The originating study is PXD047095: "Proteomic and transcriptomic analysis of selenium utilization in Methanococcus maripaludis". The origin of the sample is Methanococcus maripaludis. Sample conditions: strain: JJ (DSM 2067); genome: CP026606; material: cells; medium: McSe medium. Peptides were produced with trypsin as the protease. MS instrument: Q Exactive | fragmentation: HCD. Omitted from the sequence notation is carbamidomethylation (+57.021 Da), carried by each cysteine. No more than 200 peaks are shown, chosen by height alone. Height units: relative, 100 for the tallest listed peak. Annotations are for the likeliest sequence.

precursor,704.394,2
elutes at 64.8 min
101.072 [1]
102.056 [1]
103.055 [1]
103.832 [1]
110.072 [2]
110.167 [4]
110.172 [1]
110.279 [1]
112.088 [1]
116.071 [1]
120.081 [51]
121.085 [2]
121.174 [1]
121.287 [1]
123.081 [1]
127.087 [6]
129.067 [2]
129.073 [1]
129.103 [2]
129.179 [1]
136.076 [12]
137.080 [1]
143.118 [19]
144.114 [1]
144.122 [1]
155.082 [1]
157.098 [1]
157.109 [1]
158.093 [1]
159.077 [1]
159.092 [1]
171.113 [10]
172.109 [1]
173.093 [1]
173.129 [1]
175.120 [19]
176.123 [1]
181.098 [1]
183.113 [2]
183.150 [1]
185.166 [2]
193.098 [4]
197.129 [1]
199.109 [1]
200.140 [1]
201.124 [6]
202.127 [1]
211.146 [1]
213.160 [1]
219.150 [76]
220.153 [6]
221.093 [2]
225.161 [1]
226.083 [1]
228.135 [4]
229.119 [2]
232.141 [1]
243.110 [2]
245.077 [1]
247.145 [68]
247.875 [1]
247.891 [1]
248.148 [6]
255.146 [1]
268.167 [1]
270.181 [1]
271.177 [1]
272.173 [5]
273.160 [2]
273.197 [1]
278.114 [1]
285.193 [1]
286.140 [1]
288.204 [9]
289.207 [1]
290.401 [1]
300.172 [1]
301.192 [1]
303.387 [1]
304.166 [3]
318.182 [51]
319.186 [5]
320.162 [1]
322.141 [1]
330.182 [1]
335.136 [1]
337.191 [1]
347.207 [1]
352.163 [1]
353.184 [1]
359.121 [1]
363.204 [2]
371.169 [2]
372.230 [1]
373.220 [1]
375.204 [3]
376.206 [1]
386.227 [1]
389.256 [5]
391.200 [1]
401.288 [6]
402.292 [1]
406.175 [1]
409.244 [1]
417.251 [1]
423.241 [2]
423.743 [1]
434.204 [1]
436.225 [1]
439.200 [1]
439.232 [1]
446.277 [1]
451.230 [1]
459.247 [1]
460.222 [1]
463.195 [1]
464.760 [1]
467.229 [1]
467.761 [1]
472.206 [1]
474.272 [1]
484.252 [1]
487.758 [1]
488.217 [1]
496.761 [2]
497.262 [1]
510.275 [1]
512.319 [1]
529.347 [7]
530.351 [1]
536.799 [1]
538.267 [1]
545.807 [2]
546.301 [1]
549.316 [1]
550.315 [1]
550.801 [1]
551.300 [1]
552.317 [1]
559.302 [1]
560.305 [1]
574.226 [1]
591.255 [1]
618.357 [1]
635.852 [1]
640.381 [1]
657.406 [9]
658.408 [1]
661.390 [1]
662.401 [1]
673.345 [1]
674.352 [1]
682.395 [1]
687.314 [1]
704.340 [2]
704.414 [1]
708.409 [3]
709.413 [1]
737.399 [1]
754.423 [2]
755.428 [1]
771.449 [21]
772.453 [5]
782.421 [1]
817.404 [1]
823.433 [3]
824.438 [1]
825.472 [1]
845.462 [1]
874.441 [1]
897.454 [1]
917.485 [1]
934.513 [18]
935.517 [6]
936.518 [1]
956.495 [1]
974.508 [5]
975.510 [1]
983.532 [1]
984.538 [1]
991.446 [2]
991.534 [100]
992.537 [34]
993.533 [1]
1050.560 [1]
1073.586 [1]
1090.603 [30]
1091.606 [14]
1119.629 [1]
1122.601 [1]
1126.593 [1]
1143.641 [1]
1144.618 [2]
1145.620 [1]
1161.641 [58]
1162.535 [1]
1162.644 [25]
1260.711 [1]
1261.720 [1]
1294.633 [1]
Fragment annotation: immonium Q 101.07, immonium R-NH3 112.09, immonium F 120.08, immonium F 13C 121.09, internal-VG-CO 129.10, immonium Y 136.08, immonium Y 13C 137.08, internal-VA-CO 143.12, internal-VA-CO 13C 144.12, internal-VG 157.10, y1-H2O+ 157.11, y1-NH3+ 158.09, internal-VA 171.11, y1+ 175.12, y1+ 13C 176.12, internal-GY-CO 193.10, a2+ 219.15, a2+ 13C 220.15, internal-GY 221.09, internal-AVG 228.14, internal-NQ 243.11, b2+ 247.15, b2+ 13C 248.15, internal-VAV 270.18, y2-NH3+ 271.18, internal-YN 278.11, y2+ 288.20, y2+ 13C 289.21, b3-H2O+ 300.17, b3+ 318.18, b3+ 13C 319.19, internal-VGY 320.16, internal-GYN 335.14, internal-NQQ 371.17, y6++ 386.23, a4+ 389.26, internal-AVGY 391.20, y3+ 401.29, y3+ 13C 402.29, internal-YNQ 406.18, b4+ 417.25, internal-VGYN 434.20, a5+ 446.28, y7-NH3++ 459.25, internal-GYNQ 463.20, y7++ 467.76, b5+ 474.27, internal-NQQL 484.25, y8-NH3++ 487.76, y4-NH3+ 512.32, y4+ 529.35, y4+ 13C 530.35, y9++ 545.81, y5-NH3+ 640.38, y5+ 657.41, y5+ 13C 658.41, y6-NH3+ 754.42, y6-NH3+ 13C 755.43, y6+ 771.45, y6+ 13C 772.45, y7-NH3+ 917.49, y7+ 934.51, y7+ 13C 935.52, y7+ 13C2 936.52, y8-NH3+ 974.51, y8-NH3+ 13C 975.51, y8+ 991.53, y8+ 13C 992.54, y8+ 13C2 993.53, y9-NH3+ 1073.59, y9+ 1090.60, y9+ 13C 1091.61, y10-NH3+ 1144.62, y10-NH3+ 13C 1145.62, y10+ 1161.64, y10+ 13C 1162.64, y11+ 1260.71, y11+ 13C 1261.72
Best candidate: FVAVGYNQQLLR [almost certain, 99%]
Molecular formula: C65H102N18O17
Theoretical neutral mass: 1406.7670 Da
Backbone bonds with an ion: 11 of 11
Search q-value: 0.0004
Precursor neutral mass: 1406.773 Da
Residues the ladder does not order: none